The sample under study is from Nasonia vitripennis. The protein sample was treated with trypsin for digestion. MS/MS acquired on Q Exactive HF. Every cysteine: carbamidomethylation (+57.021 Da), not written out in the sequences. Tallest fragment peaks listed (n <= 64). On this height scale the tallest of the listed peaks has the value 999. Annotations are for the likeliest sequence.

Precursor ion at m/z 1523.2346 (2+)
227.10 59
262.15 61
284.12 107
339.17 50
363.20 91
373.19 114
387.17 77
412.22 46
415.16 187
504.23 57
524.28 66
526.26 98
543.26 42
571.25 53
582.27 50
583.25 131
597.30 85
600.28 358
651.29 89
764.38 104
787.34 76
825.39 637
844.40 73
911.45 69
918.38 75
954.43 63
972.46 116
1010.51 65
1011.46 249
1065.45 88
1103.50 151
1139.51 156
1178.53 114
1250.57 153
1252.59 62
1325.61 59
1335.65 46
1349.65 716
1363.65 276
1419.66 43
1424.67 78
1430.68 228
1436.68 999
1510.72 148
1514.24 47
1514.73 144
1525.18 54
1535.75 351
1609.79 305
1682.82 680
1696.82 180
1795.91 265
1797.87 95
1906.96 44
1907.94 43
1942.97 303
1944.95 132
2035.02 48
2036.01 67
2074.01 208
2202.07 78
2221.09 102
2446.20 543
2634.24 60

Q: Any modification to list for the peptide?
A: The answer is no.

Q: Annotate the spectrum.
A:
227.10,internal PE
262.15,y2
284.12,internal PEG
363.20,y3
373.19,internal PFQ
412.22,b4
415.16,internal PEGM
504.23,internal MPFQ
526.26,y4
582.27,b6-H2O
583.25,b6-NH3
597.30,y5
600.28,b6
651.29,internal PFQMF
764.38,internal PFQMFI
825.39,y7
844.40,b8
954.43,y8
972.46,b9
1011.46,y9
1103.50,b10
1139.51,y10
1250.57,b11
1252.59,y11
1335.65,a12
1349.65,y12
1363.65,b12
1419.66,y13-NH3
1430.68,y25^2+
1436.68,y13
1510.72,b13
1514.24,precursor-H2O^2+
1514.73,precursor-NH3^2+
1535.75,y14
1609.79,b14
1682.82,y15
1696.82,b15
1795.91,y16
1906.96,b17
1942.97,y17
2035.02,b18
2036.01,b18 isotope
2074.01,y18
2202.07,y19
2221.09,b20
2446.20,y21
2634.24,y23

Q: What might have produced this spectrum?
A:
#1 GKPEGMPFQMFIFVSPIQGEPMAYTSR (confidence 99%)

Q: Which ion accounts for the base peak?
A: m/z 1436.68 is identified as y13, representing the last 13 residues (SPIQGEPMAYTSR), charge 1+.

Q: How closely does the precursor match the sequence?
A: Compared with the calculated m/z (1523.2372), the error amounts to -1.7 ppm.

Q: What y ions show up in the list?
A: y2, y3, y4, y5, y7, y8, y9, y10, y11, y12, y13, y14, y15, y16, y17, y18, y19, y21, y23 and y25.